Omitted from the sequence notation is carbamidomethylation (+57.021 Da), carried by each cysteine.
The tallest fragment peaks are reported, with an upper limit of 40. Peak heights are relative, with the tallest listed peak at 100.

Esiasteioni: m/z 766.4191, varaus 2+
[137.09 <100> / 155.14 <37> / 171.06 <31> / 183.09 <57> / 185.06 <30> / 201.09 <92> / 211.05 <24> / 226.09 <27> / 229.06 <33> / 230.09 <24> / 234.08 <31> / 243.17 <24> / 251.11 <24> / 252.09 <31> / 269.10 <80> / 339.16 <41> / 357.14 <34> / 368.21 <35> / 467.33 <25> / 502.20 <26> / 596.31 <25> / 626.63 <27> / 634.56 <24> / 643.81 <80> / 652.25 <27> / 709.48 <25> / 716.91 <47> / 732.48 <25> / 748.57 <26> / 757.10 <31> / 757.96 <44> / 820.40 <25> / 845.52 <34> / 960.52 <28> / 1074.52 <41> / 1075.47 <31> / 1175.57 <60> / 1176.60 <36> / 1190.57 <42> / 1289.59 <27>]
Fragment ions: 137.09 = y1-H2O, 155.14 = y1, 201.09 = a2, 211.05 = b2-H2O, 229.06 = b2, 251.11 = y2-H2O, 252.09 = y2-NH3, 269.10 = y2, 339.16 = b3-H2O, 357.14 = b3, 368.21 = y3, 467.33 = y4, 596.31 = y5, 652.25 = y11^2, 732.48 = y6, 757.10 = precursor-H2O^2, 845.52 = y7, 960.52 = y8, 1074.52 = y9, 1075.47 = y9+i, 1175.57 = y10, 1176.60 = y10+i
Best candidate: EVQTNDLK(+8)EVVNK(+8)
Probability correct: 0.99
Mods: a heavy SILAC label on K8 and a heavy SILAC label on K13
Calculated mass: 1530.8224 Da
Error: +0.8 ppm
Bonds covered: 11 of 12
From protein: Small ribosomal subunit protein eS1 (RPS3A, P61247)
Protein positions: 175-187
Organism: Homo sapiens
Measured neutral mass: 1530.824 Da

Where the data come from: Taxonomy: Homo sapiens. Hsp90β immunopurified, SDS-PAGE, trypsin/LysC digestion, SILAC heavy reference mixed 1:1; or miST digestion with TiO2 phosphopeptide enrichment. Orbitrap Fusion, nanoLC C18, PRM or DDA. The mass spectrometer used for acquisition was Orbitrap Fusion. Fragment masses are of low resolution, good to about 0.5 m/z.